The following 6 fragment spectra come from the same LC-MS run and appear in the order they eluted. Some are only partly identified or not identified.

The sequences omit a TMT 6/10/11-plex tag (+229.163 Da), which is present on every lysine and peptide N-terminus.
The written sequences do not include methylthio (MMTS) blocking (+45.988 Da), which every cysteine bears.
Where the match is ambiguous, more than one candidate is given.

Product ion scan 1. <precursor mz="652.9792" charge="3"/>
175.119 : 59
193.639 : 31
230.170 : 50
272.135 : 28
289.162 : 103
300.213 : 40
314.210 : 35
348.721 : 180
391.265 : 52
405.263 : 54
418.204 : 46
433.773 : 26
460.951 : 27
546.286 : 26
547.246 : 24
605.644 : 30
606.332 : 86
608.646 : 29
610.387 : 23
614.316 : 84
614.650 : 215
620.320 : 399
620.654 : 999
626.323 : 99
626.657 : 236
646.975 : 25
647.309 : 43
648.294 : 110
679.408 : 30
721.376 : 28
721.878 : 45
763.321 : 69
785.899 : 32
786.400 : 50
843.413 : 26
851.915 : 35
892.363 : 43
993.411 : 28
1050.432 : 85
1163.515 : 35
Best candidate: RLQSIGT[Phospho]EN[Deamidated]TEENR, probability 85%
Mods: phosphorylation on T7 and deamidation on N9
Calculated monoisotopic mass: 1955.9153 Da
Peak assignments:
- 175.119: y1
- 193.639: b1(2+)
- 230.170: whole tag
- 272.135: y2-17
- 289.162: y2
- 314.210: b3(2+)
- 348.721: b4-18(2+)
- 405.263: b5-18(2+)
- 418.204: y3
- 433.773: b6-18(2+)
- 547.246: y4
- 606.332: b9-98(2+)
- 610.387: b3-17
- 620.320: p-98(3+)
- 646.975: p-18(3+)
- 647.309: p-17(3+)
- 648.294: y5
- 721.376: b11-98(2+)
- 721.878: b11-98(2+) M+1
- 763.321: y6
- 785.899: b12-98(2+)
- 786.400: b12-98(2+) M+1
- 892.363: y7

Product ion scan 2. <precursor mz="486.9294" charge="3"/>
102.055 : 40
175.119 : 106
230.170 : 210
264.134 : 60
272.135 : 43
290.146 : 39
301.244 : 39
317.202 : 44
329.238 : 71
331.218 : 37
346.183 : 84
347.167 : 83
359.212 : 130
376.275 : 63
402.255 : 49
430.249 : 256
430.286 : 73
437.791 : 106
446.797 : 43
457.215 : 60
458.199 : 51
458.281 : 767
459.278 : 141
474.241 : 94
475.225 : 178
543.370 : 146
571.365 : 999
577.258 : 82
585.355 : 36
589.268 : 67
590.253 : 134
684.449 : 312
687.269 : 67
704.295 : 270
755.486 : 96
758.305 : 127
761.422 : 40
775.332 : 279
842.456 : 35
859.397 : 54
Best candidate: VEIIANDQGN[Deamidated]R, probability 55% / VEIIANDQ[Deamidated]GNR, probability 40%
Peak assignments, taking the likeliest candidate:
- 102.055: imm. E
- 175.119: y1
- 230.170: whole tag
- 272.135: y2-18
- 290.146: y2
- 301.244: a1
- 329.238: b1
- 347.167: y3
- 430.286: a2
- 457.215: y4-18
- 458.199: y4-17
- 458.281: b2
- 475.225: y4
- 543.370: a3
- 571.365: b3
- 590.253: y5
- 684.449: b4
- 687.269: y6-17
- 704.295: y6
- 755.486: b5
- 758.305: y7-17
- 775.332: y7

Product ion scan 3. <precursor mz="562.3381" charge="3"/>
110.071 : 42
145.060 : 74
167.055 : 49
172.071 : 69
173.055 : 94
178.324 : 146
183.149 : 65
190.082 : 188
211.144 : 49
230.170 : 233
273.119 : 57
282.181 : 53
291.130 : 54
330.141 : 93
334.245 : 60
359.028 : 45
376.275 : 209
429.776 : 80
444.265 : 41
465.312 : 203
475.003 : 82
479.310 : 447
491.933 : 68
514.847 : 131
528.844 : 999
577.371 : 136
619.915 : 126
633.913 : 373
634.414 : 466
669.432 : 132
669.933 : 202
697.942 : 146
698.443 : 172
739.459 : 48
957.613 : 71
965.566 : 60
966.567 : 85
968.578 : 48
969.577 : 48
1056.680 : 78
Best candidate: VDKGVVPLAGTNG, probability 99%
Mods: only the fixed ones
Calculated monoisotopic mass: 1683.9925 Da
Peak assignments:
- 172.071: y2-18
- 173.055: y2-17
- 183.149: internal PL-28
- 190.082: y2
- 211.144: internal PL
- 230.170: whole tag
- 273.119: y3-18
- 282.181: internal PLA
- 291.130: y3
- 330.141: y4-18
- 429.776: b4(2+)
- 444.265: b2
- 479.310: b5(2+)
- 528.844: b6(2+)
- 577.371: b7(2+)
- 633.913: b8(2+)
- 634.414: b8(2+) M+1
- 669.432: b9(2+)
- 669.933: b9(2+) M+1
- 697.942: b10(2+)
- 698.443: b10(2+) M+1
- 739.459: b11-18(2+)
- 957.613: b5
- 1056.680: b6

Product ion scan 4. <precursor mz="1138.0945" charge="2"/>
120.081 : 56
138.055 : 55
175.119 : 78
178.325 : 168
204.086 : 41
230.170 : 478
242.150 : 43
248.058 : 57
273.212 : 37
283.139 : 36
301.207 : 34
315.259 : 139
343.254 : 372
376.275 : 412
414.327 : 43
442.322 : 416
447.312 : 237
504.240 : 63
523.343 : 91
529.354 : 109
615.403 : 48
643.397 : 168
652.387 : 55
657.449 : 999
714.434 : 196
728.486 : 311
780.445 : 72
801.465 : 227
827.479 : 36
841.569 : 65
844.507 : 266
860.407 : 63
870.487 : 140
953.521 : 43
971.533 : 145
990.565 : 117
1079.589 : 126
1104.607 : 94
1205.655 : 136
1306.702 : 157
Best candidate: IVSNASCTTNCLSPLAK with an M+3 precursor, probability 98%
Mods: only the fixed ones
Calculated monoisotopic mass: 2271.1501 Da
Organism: Mus musculus
Peak assignments:
- 230.170: whole tag
- 315.259: a1
- 343.254: b1
- 376.275: y1
- 414.327: a2
- 442.322: b2
- 447.312: y2
- 529.354: b3
- 615.403: a4
- 643.397: b4
- 657.449: y4
- 714.434: b5
- 801.465: b6

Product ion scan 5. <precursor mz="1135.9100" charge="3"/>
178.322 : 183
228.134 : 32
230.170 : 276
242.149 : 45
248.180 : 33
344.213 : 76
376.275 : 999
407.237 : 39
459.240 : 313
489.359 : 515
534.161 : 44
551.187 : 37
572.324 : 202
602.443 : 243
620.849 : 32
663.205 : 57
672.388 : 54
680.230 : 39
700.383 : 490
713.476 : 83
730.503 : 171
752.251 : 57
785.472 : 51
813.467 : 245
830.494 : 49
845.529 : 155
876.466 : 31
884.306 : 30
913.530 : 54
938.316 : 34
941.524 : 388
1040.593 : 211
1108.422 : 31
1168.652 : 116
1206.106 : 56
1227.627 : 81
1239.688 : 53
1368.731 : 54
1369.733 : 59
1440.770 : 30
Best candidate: NDLQLQVQAEAEGLADAEERCDQLIK with an M+2 precursor, probability 99%
Mods: only the fixed ones
Calculated monoisotopic mass: 3402.7165 Da
Organism: Mus musculus
Peak assignments:
- 228.134: internal QV
- 230.170: whole tag
- 242.149: internal LQ
- 344.213: b1
- 376.275: y1
- 459.240: b2
- 489.359: y2
- 572.324: b3
- 602.443: y3
- 672.388: a4
- 700.383: b4
- 713.476: y4-17
- 730.503: y4
- 785.472: a5
- 813.467: b5
- 845.529: y5
- 913.530: a6
- 941.524: b6
- 1040.593: b7
- 1168.652: b8
- 1239.688: b9
- 1368.731: b10
- 1369.733: b10 M+1

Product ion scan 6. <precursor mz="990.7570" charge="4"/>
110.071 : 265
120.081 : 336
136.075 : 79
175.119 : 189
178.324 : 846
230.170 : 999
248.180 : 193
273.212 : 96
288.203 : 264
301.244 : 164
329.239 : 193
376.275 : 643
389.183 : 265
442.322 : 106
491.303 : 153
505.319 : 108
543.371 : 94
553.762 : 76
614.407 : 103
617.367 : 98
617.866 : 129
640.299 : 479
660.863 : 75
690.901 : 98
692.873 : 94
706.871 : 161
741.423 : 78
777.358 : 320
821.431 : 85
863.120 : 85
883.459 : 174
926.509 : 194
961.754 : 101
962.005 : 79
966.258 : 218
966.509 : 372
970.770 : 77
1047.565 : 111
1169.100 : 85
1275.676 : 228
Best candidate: VITAFNDGLN[Deamidated]HLDS[Phospho]LKGTFASLSELHCDK, probability 80%
Peak assignments:
- 110.071: imm. H
- 120.081: imm. F
- 230.170: whole tag
- 301.244: a1
- 329.239: b1
- 376.275: y1
- 389.183: y4(2+)
- 442.322: b2
- 491.303: y2
- 543.371: b3
- 553.762: y7(2+)
- 614.407: b4
- 640.299: y3
- 706.871: b11(2+)
- 777.358: y4
- 966.258: p-98(4+)
- 966.509: p-98(4+) M+1
- 1047.565: b8
- 1169.100: y17-98(2+)
- 1275.676: b10

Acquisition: The sample comes from Mus musculus. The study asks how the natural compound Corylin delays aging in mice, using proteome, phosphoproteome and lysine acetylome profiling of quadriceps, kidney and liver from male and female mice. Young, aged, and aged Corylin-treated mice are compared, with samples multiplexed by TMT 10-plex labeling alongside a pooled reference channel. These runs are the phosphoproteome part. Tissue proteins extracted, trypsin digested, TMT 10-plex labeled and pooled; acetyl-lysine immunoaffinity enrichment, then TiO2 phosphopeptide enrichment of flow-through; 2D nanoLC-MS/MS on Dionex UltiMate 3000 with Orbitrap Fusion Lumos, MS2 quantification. Proteins were proteolysed with trypsin. Note that the instrument was Orbitrap Fusion Lumos.